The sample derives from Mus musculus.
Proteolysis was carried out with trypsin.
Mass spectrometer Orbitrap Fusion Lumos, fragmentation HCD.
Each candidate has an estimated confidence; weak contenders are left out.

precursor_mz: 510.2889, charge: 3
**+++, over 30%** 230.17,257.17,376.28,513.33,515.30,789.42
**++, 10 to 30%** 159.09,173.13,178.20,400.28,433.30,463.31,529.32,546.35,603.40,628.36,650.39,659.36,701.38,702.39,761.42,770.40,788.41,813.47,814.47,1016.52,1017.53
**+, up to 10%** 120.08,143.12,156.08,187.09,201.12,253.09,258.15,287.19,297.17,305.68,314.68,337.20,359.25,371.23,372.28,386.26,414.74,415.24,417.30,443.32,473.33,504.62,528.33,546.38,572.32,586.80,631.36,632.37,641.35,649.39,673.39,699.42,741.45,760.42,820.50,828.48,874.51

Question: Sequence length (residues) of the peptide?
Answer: The peptide is 9 residues long.

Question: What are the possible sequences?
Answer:
1. [+229.1629]-GLDWSLDHK[+229.1629]: 0.99

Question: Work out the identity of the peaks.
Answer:
b3	515.30
y1	376.28
y2	513.33
whole tag	230.17
y2²⁺	257.17
imm W	159.09
b5	788.41
y3	628.36
b4	701.38
b5-H2O	770.40
b2	400.28
int(SL-CO)	173.13
b7	1016.52
b1	287.19
a2	372.28
a5	760.42
y3²⁺	314.68
int(SL)	201.12
int(DH)	253.09
a4	673.39
y5	828.48
y3-H2O²⁺	305.68
y4	741.45
y1-NH3	359.25
y4²⁺	371.23
y5²⁺	414.74

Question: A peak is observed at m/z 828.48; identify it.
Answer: m/z 828.48 represents y5, namely the last 5 residues (SLDHK), charge 1+.

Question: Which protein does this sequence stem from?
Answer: Regucalcin (Rgn, Q64374), residues 155 to 163.

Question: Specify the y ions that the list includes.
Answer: y1, y2, y3, y4 and y5.

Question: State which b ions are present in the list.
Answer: b1, b2, b3, b4, b5 and b7.